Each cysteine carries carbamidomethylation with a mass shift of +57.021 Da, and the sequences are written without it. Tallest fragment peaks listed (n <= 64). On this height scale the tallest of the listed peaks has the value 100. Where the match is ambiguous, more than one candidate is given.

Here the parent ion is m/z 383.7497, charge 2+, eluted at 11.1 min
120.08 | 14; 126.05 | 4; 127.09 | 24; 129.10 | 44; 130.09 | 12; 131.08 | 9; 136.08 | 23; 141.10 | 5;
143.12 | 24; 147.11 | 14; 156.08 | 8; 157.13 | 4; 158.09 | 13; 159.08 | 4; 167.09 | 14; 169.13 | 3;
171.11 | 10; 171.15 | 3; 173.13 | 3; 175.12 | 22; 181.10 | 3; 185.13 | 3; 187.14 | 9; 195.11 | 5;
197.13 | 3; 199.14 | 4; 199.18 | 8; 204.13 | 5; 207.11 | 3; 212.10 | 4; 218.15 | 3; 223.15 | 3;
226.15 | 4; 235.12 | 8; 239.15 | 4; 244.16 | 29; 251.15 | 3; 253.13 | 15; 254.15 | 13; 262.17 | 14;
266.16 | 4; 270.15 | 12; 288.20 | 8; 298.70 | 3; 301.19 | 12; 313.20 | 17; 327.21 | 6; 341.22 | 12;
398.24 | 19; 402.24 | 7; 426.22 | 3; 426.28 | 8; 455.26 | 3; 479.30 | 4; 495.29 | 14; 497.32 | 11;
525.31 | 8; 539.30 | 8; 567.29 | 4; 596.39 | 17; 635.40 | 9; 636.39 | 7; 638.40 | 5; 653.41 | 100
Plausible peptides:
  LGVRPPK, probability 99%
Modified residues: none
Calculated mass: 765.4861 Da
Mass error: -1.6 ppm
Bonds covered: 6 of 6
Observed mass: 765.485 Da
Residues the ladder does not order: none
Annotated peaks:
120.08 | 14 = none; 126.05 | 4 = none; 127.09 | 24 = none; 129.10 | 44 = y(1)-18; 130.09 | 12 = y(1)-17; 131.08 | 9 = none; 136.08 | 23 = none; 141.10 | 5 = none;
143.12 | 24 = a(2); 147.11 | 14 = y(1); 156.08 | 8 = none; 157.13 | 4 = none; 158.09 | 13 = none; 159.08 | 4 = none; 167.09 | 14 = none; 169.13 | 3 = none;
171.11 | 10 = b(2); 171.15 | 3 = none; 173.13 | 3 = none; 175.12 | 22 = none; 181.10 | 3 = none; 185.13 | 3 = none; 187.14 | 9 = none; 195.11 | 5 = none;
197.13 | 3 = none; 199.14 | 4 = none; 199.18 | 8 = none; 204.13 | 5 = none; 207.11 | 3 = none; 212.10 | 4 = none; 218.15 | 3 = none; 223.15 | 3 = none;
226.15 | 4 = y(2)-18; 235.12 | 8 = none; 239.15 | 4 = none; 244.16 | 29 = y(2); 251.15 | 3 = none; 253.13 | 15 = none; 254.15 | 13 = none; 262.17 | 14 = b(5)(2+);
266.16 | 4 = none; 270.15 | 12 = none; 288.20 | 8 = none; 298.70 | 3 = y(5)(2+); 301.19 | 12 = none; 313.20 | 17 = internal GVR; 327.21 | 6 = y(6)(2+); 341.22 | 12 = y(3);
398.24 | 19 = none; 402.24 | 7 = none; 426.22 | 3 = none; 426.28 | 8 = b(4); 455.26 | 3 = none; 479.30 | 4 = y(4)-18; 495.29 | 14 = none; 497.32 | 11 = y(4);
525.31 | 8 = none; 539.30 | 8 = none; 567.29 | 4 = none; 596.39 | 17 = y(5); 635.40 | 9 = none; 636.39 | 7 = none; 638.40 | 5 = none; 653.41 | 100 = y(6)

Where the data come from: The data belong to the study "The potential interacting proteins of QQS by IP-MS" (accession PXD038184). Source organism: Arabidopsis thaliana. Conditions of this sample: material: anthers; time: flower stage 12-15; extract: immunoprecipitate. The protease here was trypsin. Fragmentation: HCD; instrument: LTQ.